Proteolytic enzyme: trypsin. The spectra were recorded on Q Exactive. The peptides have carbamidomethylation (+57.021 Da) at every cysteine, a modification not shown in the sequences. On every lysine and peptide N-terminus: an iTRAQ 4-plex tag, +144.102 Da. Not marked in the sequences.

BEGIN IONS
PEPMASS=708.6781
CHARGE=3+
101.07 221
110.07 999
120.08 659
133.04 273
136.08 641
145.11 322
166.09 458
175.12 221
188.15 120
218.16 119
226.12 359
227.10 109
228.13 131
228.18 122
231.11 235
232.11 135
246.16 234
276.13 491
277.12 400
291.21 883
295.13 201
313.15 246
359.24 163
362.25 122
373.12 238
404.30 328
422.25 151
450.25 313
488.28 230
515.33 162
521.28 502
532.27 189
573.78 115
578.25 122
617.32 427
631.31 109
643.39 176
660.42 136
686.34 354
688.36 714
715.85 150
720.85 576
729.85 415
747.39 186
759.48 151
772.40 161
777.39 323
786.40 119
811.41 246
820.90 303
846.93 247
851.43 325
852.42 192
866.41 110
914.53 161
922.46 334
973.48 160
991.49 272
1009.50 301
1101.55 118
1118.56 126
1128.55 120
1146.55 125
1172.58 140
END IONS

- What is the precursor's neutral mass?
  Subtract 1.00728 from the m/z and multiply the result by 3: 2123.012 Da.

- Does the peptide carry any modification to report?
  Nope.

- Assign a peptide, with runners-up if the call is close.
  TIEEAYASHPQSLCVQF [99%]

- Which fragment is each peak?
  [(101.07, "immonium Q"), (110.07, "immonium H"), (120.08, "immonium F"), (133.04, "immonium C(cam)"), (136.08, "immonium Y"), (145.11, "tag ion"), (166.09, "y1"), (218.16, "a1"), (226.12, "int(PQ)"), (228.13, "int(VQ)"), (246.16, "b1"), (276.13, "y2-H2O"), (277.12, "y2-NH3"), (313.15, "int(PQS)"), (359.24, "b2"), (488.28, "b3"), (573.78, "b9 2+"), (617.32, "b4"), (686.34, "b11 2+"), (688.36, "b5"), (720.85, "b12-H2O 2+"), (729.85, "b12 2+"), (777.39, "b13-H2O 2+"), (786.40, "b13 2+"), (851.43, "b6"), (866.41, "b14 2+"), (922.46, "b7"), (991.49, "b8-H2O"), (1009.50, "b8"), (1118.56, "a9"), (1128.55, "b9-H2O"), (1146.55, "b9")]

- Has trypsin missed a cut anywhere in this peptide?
  Zero missed sites.

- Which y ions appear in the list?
  y1.

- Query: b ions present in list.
  b1, b2, b3, b4, b5, b6, b7, b8, b9, b11, b12, b13 and b14.